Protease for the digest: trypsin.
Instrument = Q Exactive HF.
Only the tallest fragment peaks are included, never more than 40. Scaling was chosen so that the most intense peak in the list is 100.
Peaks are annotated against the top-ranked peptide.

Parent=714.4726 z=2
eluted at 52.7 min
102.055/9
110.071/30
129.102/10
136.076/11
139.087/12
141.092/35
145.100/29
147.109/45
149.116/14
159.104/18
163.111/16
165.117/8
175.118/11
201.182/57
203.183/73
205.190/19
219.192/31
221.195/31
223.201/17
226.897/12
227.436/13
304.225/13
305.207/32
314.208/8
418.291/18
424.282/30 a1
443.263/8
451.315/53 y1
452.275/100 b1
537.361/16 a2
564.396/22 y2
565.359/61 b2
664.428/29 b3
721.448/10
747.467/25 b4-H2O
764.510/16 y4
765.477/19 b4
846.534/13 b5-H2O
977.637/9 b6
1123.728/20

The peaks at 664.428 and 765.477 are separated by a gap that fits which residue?
For a gap of 101.049, the match is threonine (T), with residue mass 101.048.

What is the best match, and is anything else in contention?
  (+304.21)-FLVTVIK(+304.21) (high)

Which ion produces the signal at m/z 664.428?
mz=664.428; ion=b3; description=the first 3 residues (FLV), charge 1+

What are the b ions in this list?
b1, b2, b3, b4 and b6.